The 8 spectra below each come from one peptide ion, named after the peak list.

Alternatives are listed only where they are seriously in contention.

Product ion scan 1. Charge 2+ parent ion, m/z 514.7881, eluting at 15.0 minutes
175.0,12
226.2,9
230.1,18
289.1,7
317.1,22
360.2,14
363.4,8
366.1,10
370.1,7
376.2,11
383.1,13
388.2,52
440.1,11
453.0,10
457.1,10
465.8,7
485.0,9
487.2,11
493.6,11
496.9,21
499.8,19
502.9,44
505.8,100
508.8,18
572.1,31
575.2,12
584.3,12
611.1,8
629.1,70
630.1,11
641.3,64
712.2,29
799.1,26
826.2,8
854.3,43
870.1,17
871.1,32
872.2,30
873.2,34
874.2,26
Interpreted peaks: 175.0 -> y1+, 641.3 -> y6+, 712.2 -> y7+, 317.1 -> b1+, 388.2 -> b2+, 485.0 -> b3+, 572.1 -> b4+, 629.1 -> b5+, 854.3 -> b7+, 383.1 -> y3-NH3+, 440.1 -> y4-NH3+, 370.1 -> b2-H2O+, 611.1 -> b5-H2O+, 289.1 -> a1+, 360.2 -> a2+, 457.1 -> y4+ or a3+, 505.8 -> prec-H2O++, 630.1 -> b5+ isotope
Peptide matches:
#1 (+229.16)-SAPSGPQR, 99%
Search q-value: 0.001 | Source protein: Biogenesis of lysosome-related organelles complex 1 subunit 4 (Bloc1s4, Q8VED2) | Taxon: Mus musculus | Stretches of unproven order: P6-Q7

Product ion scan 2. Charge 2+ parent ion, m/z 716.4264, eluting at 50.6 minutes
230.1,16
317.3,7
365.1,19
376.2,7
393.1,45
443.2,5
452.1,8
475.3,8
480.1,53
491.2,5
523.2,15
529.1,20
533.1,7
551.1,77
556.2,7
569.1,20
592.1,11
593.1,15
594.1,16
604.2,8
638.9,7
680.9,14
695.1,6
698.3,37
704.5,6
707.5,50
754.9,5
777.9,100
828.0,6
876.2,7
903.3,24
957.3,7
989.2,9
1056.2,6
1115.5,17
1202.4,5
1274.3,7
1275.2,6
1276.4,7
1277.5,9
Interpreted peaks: 376.2 -> y1+, 475.3 -> y2+, 604.2 -> y3+, 903.3 -> y6+, 452.1 -> y6++, 1115.5 -> y8+, 317.3 -> b1+, 529.1 -> b3+, 957.3 -> b7+, 443.2 -> y6-H2O++, 707.5 -> prec-H2O++
Peptide matches:
#1 (+229.16)-SPDSIVEVK(+229.16), 95%
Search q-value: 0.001 | Source protein: Partitioning defective 6 homolog alpha (Pard6a, Q9Z101) | Taxon: Mus musculus | Stretches of unproven order: P2-D3, S4-V6

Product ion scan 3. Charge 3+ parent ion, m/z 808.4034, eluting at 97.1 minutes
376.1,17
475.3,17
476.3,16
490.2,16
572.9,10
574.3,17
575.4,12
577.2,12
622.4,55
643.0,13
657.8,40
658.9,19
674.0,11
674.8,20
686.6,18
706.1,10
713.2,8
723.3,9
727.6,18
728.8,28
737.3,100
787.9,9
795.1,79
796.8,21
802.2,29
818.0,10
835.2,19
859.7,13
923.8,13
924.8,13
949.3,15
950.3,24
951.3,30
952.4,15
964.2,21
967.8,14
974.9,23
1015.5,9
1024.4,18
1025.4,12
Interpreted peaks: 376.1 -> y1+, 490.2 -> y2+, 577.2 -> y3+, 706.1 -> y4+, 835.2 -> y5+, 574.3 -> y8++, 974.9 -> y15++, 795.1 -> b12++, 859.7 -> b13++, 923.8 -> b14++, 1024.4 -> b16++, 1015.5 -> b16-H2O++
Peptide matches:
#1 (+229.16)-DMAQMNDLQAQIEESNK(+229.16), 99%
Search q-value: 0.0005 | Source protein: Unconventional myosin-XVIIIa (Myo18a, Q9JMH9) | Taxon: Mus musculus | Stretches of unproven order: D1-M2, A3-Q9, A10-I12

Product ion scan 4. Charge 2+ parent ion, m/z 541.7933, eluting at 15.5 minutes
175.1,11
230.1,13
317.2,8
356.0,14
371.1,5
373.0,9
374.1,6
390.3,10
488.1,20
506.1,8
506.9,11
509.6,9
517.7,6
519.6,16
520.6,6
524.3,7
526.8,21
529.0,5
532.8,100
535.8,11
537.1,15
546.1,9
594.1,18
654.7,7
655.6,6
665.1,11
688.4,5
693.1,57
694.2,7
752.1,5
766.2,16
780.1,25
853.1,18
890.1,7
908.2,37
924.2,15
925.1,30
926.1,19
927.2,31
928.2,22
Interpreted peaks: 175.1 -> y1+, 546.1 -> y5+, 766.2 -> y7+, 317.2 -> b1+, 537.1 -> b3+, 594.1 -> b4+, 693.1 -> b5+, 780.1 -> b6+, 908.2 -> b7+, 373.0 -> y3-NH3+, 529.0 -> y5-NH3+, 356.0 -> b2-H2O+, 890.1 -> b7-H2O+, 752.1 -> a6+, 532.8 -> prec-H2O++, 694.2 -> b5+ isotope
Peptide matches:
#1 (+229.16)-SGYGVSQR, 99%
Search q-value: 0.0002 | Source protein: Junctophilin-4 (Jph4, Q80WT0) | Taxon: Mus musculus | Stretches of unproven order: G2-Y3

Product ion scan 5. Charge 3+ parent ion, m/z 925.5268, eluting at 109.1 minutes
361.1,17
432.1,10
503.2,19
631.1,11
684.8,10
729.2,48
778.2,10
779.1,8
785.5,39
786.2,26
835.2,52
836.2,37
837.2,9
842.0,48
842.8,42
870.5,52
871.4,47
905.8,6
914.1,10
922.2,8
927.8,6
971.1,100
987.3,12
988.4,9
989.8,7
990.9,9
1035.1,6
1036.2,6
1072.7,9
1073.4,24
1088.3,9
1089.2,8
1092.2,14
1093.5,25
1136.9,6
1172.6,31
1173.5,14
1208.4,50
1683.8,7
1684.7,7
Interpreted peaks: 361.1 -> y3+, 432.1 -> y4+, 503.2 -> y5+, 631.1 -> y6+, 778.2 -> y7+, 835.2 -> y8+, 922.2 -> y9+, 1035.1 -> y10+, 1092.2 -> y11+, 987.3 -> b7+, 1088.3 -> b8+, 729.2 -> b12++, 785.5 -> b13++, 842.0 -> b14++, 870.5 -> b15++, 1072.7 -> b19++, 1136.9 -> b20++, 1172.6 -> b21++, 786.2 -> y16-H2O++, 989.8 -> b18-H2O++, 988.4 -> b7+ isotope
Peptide matches:
#1 (+229.16)-YIGPLTITPTVALIGLSGFQAAGER, 90%
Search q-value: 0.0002 | Source protein: Solute carrier family 23 member 2 (Slc23a2, Q9EPR4) | Taxon: Mus musculus | Stretches of unproven order: Y1-I7, P9-A12, G23-R25

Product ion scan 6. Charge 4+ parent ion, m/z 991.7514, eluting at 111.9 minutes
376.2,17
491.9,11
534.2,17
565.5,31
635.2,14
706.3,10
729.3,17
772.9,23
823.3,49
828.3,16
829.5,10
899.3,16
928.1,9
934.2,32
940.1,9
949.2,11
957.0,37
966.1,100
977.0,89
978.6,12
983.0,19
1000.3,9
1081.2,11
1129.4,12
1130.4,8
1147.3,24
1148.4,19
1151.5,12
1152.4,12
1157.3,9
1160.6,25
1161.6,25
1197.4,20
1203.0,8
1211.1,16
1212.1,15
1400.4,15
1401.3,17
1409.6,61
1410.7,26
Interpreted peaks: 376.2 -> y1+, 534.2 -> y3+, 635.2 -> y4+, 706.3 -> y5+, 949.2 -> y7+, 1160.6 -> y19++, 1211.1 -> y20++, 1409.6 -> y24++, 729.3 -> b5+, 828.3 -> b6+, 899.3 -> b7+, 1000.3 -> b8+, 1147.3 -> b9+, 1151.5 -> y19-H2O++, 1129.4 -> b9-H2O+, 977.0 -> b17-H2O++ or b17-NH3++, 829.5 -> b6+ isotope, 1130.4 -> b9-H2O+ isotope, 1148.4 -> b9+ isotope
Peptide matches:
#1 (+229.16)-VTEAVVATM(+15.99)PEGLTPDLVQEAC(+57.02)ESELNEATGTK(+229.16), 90%
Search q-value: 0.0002 | Source protein: Reticulon-4 (Rtn4, Q99P72) | Taxon: Mus musculus | Stretches of unproven order: V1-V5, P10-L13, P15-L26, N27-E28, G31-T32

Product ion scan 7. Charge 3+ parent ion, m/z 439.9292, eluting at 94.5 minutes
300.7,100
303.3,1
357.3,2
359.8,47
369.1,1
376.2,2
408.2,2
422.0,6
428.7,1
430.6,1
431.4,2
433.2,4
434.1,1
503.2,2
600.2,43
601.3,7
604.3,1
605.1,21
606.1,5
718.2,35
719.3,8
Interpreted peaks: 503.2 -> y4+, 600.2 -> y5+, 300.7 -> y5++, 357.3 -> y6++, 605.1 -> b3+, 718.2 -> b4+, 359.8 -> b4++, 601.3 -> y5+ isotope, 606.1 -> b3+ isotope, 719.3 -> b4+ isotope
Peptide matches:
#1 (+229.16)-FEVIPQSIR, 90%
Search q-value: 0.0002 | Source protein: Transmembrane 9 superfamily member 4 (Tm9sf4, Q8BH24) | Taxon: Mus musculus | Stretches of unproven order: F1-V3, Q6-R9

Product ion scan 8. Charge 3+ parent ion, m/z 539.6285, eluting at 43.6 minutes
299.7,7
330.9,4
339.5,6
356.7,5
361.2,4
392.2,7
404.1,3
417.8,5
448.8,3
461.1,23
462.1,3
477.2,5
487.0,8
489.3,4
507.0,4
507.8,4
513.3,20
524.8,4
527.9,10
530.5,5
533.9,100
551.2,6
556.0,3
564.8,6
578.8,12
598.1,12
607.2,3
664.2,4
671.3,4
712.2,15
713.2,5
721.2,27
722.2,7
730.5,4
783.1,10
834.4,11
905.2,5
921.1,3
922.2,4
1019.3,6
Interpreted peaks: 404.1 -> y3+, 461.1 -> y4+, 598.1 -> y5+, 712.2 -> y6+, 356.7 -> y6++, 783.1 -> y7+, 392.2 -> y7++, 448.8 -> y8++, 477.2 -> y9++, 551.2 -> b3+, 664.2 -> b4+, 721.2 -> b5+, 834.4 -> b6+, 417.8 -> b6++, 905.2 -> b7+, 1019.3 -> b8+, 578.8 -> b9++, 607.2 -> b10++, 671.3 -> b11++, 462.1 -> y4+ isotope, 713.2 -> y6+ isotope, 722.2 -> b5+ isotope
Peptide matches:
#1 (+229.16)-GTYLGLANHGQTR, 99%
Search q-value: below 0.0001 | Source protein: Metastasis-associated protein MTA1 isoform 11 (Mta1, M1VHG6) | Taxon: Mus musculus | Stretches of unproven order: G1-Y3, T12-R13

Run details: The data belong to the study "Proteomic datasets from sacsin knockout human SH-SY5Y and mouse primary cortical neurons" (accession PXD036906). The sample under study is from Mus musculus. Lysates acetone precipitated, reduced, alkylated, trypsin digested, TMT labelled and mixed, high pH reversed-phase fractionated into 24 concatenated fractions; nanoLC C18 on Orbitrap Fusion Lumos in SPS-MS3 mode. Digested with trypsin. MS2 fragmentation method: CID. The fragment scans are low resolution (about ±0.5 m/z).